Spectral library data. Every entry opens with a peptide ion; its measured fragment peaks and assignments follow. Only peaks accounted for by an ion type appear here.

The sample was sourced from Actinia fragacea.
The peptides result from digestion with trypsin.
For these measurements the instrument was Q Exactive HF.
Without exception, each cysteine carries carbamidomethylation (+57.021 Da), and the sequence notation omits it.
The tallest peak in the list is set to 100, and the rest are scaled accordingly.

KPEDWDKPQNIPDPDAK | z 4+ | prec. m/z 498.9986
[430.228, 100] (y4)
[642.306, 79] (y6)
[218.149, 48] (y2)
[129.102, 39] (y1-18)
[611.278, 31] (b10-17(2+))
[554.257, 24] (b9-17(2+))
[771.327, 20] (b6)
[147.112, 19] (y1)
[284.123, 18] (int PDA)
[619.789, 16] (b10(2+))
[226.154, 14] (b2)
[159.091, 10] (imm W)
[425.164, 10] (int PDPD)
[470.222, 10] (b4)
[545.255, 10] (y5)
[321.657, 9] (y6(2+))
[412.218, 9] (y4-18)
[130.086, 9] (y1-17)
[333.175, 8] (y3)
[496.202, 8] (int PDPDA)
[201.123, 8] (y2-17)
[200.139, 7] (y2-18)
[340.160, 7] (int PQN)
[562.771, 6] (b9(2+))
[355.195, 6] (b3)
[328.113, 6] (int DPD)
[102.055, 5] (imm E)
[337.186, 5] (b3-18)
[342.129, 5] (int PED)
[899.420, 4] (b7)
[451.228, 4] (b11(3+))
[643.231, 4] (int PEDWD)
[656.299, 4] (b5)
[328.654, 4] (b5(2+))
[553.765, 4] (b9-18(2+))
P(correct): 0.99

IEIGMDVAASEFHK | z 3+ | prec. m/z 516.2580
[215.138, 100] (a2)
[789.386, 59] (y7)
[243.133, 56] (b2)
[718.346, 41] (y6)
[647.311, 32] (y5)
[304.095, 29] (int GMD)
[242.149, 28] (int VAA)
[284.171, 25] (y2)
[129.102, 24] (y1-18)
[120.080, 23] (imm F)
[417.178, 23] (int IGMD)
[110.071, 21] (imm H)
[1003.479, 20] (y9)
[104.053, 18] (imm M)
[102.055, 17] (imm E)
[147.112, 15] (y1)
[1191.542, 14] (y11)
[431.239, 14] (y3)
[888.453, 13] (y8)
[266.160, 11] (y2-18)
[659.304, 10] (b6)
[130.086, 8] (y1-17)
[357.175, 8] (int DVAA)
[560.280, 8] (y4)
[225.122, 8] (b2-18)
[286.138, 6] (int DVA)
[700.335, 6] (y6-18)
[403.162, 6] (int GMDV)
[329.180, 5] (int VAAS)
[771.371, 5] (y7-18)
[359.677, 5] (y6(2+))
[300.154, 5] (int EIG)
[502.242, 4] (y9(2+))
P(correct): 0.99

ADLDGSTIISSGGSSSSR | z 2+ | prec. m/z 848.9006
[924.433, 100] (y10)
[811.350, 90] (y9)
[1037.517, 39] (y11)
[1138.565, 34] (y12)
[724.318, 28] (y8)
[637.287, 19] (y7)
[1282.615, 19] (y14)
[1225.595, 14] (y13)
[642.270, 13] (b7-18)
[1397.646, 13] (y15)
[755.351, 9] (b8-18)
[187.071, 7] (b2)
[580.265, 7] (y6)
[415.180, 6] (b4)
[175.118, 6] (y1)
[300.154, 6] (b3)
[229.117, 6] (int DL)
[472.201, 6] (b5)
[660.279, 5] (b7)
[773.361, 4] (b8)
[559.232, 4] (b6)
[286.138, 4] (int LDG)
[541.221, 3] (b6-18)
[906.421, 3] (y10-18)
[344.143, 3] (int DLD)
[793.340, 3] (y9-18)
[201.122, 3] (int IS)
[159.076, 3] (a2)
[523.246, 3] (y5)
[349.181, 2] (y3)
[436.213, 2] (y4)
[1120.550, 2] (y12-18)
[868.434, 2] (b9-18)
[262.150, 2] (y2)
[454.192, 2] (b5-18)
[359.191, 2] (int GSTI)
[1019.504, 2] (y11-18)
[401.165, 2] (int DLDG)
[1379.623, 2] (y15-18)
[197.127, 2] (int TI-18)
[272.159, 2] (a3)
[215.138, 2] (int TI)
P(correct): 0.99